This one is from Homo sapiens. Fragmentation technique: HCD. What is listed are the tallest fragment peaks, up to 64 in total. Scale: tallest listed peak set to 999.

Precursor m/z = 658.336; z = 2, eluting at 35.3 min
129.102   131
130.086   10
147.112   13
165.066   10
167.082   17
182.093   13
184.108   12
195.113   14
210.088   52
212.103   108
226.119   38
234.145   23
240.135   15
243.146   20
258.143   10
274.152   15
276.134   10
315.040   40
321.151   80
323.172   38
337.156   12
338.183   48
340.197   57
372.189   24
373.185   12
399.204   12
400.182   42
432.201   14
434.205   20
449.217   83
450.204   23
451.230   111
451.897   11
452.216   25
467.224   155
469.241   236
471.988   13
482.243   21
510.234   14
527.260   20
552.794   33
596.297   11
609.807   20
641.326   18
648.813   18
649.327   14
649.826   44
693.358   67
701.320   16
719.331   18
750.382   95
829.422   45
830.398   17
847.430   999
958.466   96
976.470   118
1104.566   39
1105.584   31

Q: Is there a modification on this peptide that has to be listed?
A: None.

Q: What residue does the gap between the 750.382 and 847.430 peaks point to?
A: The residue matching the gap of 97.048 is proline (P), residue mass 97.053.

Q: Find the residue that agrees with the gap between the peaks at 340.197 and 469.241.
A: Gap of 129.044 observed, consistent with residue mass 129.043 for glutamate (E).

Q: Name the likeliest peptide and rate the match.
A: PNKEPGPFQSSK, confident, 99%

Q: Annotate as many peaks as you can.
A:
y1: 147.11
y2: 234.15
y5: 596.30
y6: 693.36
y7: 750.38
y8: 847.43
y9: 976.47
y10: 1104.57
y10(2+): 552.79
y11(2+): 609.81
b2: 212.10
b3: 340.20
b4: 469.24
y1-H2O: 129.10
y1-NH3: 130.09
y4-NH3: 432.20
y8-H2O: 829.42
y8-NH3: 830.40
y9-H2O: 958.47
b3-NH3: 323.17
b4-H2O: 451.23
b4-NH3: 452.22
a2: 184.11
precursor-H2O(2+): 649.33
precursor-NH3(2+): 649.83
internal KE-H2O: 240.14
internal NK: 243.15
internal KE: 258.14
internal FQ: 276.13
internal NKE: 372.19
internal PFQ: 373.19
internal PGPF: 399.20
internal PGPFQ: 527.26

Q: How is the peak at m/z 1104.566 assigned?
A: The m/z 1104.566 peak is y10, meaning the last 10 residues (KEPGPFQSSK), charge 1+.

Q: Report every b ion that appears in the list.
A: b2, b3 and b4.